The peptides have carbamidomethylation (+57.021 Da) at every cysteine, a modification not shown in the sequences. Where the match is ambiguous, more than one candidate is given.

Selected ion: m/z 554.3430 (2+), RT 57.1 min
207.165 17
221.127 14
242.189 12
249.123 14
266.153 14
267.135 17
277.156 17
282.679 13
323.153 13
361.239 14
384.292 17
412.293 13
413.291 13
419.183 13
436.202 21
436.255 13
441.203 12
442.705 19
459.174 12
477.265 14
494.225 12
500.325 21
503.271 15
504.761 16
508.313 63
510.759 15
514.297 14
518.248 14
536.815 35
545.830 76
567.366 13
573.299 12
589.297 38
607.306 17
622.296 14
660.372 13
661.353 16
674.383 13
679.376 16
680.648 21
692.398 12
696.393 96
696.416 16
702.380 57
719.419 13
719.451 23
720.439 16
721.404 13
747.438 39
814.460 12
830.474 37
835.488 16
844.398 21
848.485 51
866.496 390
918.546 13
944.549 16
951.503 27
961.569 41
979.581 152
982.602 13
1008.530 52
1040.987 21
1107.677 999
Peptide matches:
1. KLGLSTFTLK (almost certain, 99%)
PTMs: none
Formula: C52H90N12O14
Matched intensity: 69%
Backbone bonds with an ion: 7 of 9
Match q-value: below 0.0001
Neutral mass: 1106.671 Da
Order taken from the database: G3-L4, S5-T6
Fragment matches: 242.19 = b2 | 361.24 = y3 | 412.29 = b4 | 508.31 = y4 | 545.83 = precursor-NH3²⁺ | 696.39 = y6 | 747.44 = b7 | 830.47 = b8-H2O | 848.49 = b8 | 866.50 = y8 | 944.55 = b9-NH3 | 961.57 = b9 | 979.58 = y9 | 1107.68 = precursor

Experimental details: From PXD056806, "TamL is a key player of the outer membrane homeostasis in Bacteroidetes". The sample was obtained from Flavobacterium johnsoniae. The sample: medium: CYE medium. Proteolysis: trypsin. MS used: timsTOF Pro.